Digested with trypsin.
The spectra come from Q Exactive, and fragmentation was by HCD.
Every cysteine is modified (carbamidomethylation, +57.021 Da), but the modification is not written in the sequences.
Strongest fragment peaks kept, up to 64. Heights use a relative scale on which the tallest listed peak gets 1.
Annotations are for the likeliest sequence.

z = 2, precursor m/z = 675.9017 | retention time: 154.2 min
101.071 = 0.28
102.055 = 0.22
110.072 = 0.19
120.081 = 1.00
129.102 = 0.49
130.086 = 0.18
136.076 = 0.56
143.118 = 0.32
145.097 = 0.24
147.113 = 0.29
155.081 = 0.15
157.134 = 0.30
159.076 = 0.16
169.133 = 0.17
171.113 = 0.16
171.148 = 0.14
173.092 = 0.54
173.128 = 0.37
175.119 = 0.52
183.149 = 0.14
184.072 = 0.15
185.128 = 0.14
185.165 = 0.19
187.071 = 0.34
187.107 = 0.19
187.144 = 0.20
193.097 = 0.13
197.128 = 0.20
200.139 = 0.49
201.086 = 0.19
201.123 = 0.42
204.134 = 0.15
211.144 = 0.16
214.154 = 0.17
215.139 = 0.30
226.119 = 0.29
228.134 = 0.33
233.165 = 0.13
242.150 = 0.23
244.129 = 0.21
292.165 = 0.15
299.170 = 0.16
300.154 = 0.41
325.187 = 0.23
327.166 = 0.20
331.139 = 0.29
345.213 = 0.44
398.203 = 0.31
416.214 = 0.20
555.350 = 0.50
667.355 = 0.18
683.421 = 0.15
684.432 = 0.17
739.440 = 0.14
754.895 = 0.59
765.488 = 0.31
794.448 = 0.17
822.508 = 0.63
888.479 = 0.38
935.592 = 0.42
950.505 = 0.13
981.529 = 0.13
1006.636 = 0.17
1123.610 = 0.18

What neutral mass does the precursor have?
(m/z − 1.00728) × 2 = 1349.789 Da.

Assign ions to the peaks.
129.102	y1-18
130.086	y1-17
145.097	a2
147.113	y1
155.081	b2-18
173.092	b2
226.119	b3-18
242.150	internal AIG
244.129	b3
327.166	b4-18
345.213	y3
398.203	b5-18
416.214	b5
555.350	y5
765.488	y7
822.508	y8
935.592	y9
1006.636	y10

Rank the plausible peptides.
TAATAIGPIPLPTK
How sure: 0.99
Could also be: -

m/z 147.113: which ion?
The ion at m/z 147.113 is y1, corresponding to the last residue (K), charge 1+.

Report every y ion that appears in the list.
y1, y3, y5, y7, y8, y9 and y10.

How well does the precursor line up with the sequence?
Since the calculated m/z is 675.9032, the error works out to -2.2 ppm.

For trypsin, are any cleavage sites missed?
Zero missed sites.